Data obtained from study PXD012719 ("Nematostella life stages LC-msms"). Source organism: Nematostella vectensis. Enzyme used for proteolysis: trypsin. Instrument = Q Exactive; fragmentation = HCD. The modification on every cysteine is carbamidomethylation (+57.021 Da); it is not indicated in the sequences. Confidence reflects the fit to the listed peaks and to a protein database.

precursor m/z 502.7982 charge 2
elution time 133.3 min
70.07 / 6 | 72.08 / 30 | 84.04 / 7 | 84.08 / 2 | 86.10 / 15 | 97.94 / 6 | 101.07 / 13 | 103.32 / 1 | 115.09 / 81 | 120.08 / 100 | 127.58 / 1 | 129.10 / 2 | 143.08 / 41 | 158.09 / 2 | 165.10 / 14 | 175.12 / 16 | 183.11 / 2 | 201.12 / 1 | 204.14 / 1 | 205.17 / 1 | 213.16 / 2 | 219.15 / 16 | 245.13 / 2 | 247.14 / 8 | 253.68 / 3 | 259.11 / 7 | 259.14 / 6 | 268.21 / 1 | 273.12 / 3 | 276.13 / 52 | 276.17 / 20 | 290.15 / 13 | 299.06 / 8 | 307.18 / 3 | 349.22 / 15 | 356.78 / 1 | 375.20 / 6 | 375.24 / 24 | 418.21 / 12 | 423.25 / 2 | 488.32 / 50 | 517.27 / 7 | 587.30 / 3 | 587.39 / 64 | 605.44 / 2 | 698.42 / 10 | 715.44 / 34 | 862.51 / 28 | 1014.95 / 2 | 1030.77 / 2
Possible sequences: {"[+43.0058]-VFQVLVTR": "strong"}
Bond coverage: 7 of 7; Neutral mass: 1003.582 Da; Stretches of unproven order: none
Ion assignments: {"imm. V": 72.08, "imm. Q-17": 84.04, "imm. L/I": 86.10, "imm. Q": 101.07, "a1": 115.09, "imm. F": 120.08, "b1": 143.08, "y1-17": 158.09, "y1": 175.12, "internal-VT-18": 183.11, "internal-VT": 201.12, "internal-VL": 213.16, "y2-17": 259.14, "internal-FQ": 276.13, "y2": 276.17, "b2": 290.15, "y6-18^2": 349.22, "internal-FQV": 375.20, "y3": 375.24, "b3": 418.21, "y7-17^2": 423.25, "y4": 488.32, "b4": 517.27, "y5": 587.39, "y6-17": 698.42, "y6": 715.44, "y7": 862.51}